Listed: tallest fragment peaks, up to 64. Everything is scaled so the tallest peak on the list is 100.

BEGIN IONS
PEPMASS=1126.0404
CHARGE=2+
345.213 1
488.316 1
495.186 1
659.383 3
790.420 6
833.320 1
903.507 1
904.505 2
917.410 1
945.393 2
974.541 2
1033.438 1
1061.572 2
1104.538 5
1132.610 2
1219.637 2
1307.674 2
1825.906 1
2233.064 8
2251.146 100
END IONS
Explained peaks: {"y4": 488.316, "y6": 659.383, "y7": 790.420, "y8": 903.507, "y9": 974.541, "y10": 1061.572, "y11": 1132.610, "y12": 1219.637, "y18": 1825.906, "b8": 945.393, "b4-H2O": 495.186}
Likeliest peptide: YFDSFGDLSSASAIMGNAK(+43.01)VK
Confidence: 0.85
Runners-up: anything else (0.15)
PTMs: carbamylation on K19; Precursor error: +1.6 ppm; Explained intensity: 16%; Bonds covered: 10 of 20; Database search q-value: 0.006; Precursor neutral mass: 2250.066 Da; Order not fixed by the main ion series: Y1-D3, S4-L8, G16-N17, A18-K21

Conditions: Origin (species): Mus musculus. The sample: material: sperm from caudal epididymis; time: 8 weeks old; multiplexed genotypes: Tmem232 knockout and wild type. Protease used: trypsin. The instrument was timsTOF Pro. The peak lists were processed by MaxQuant, which moves fragments of known charge to their 1+ m/z.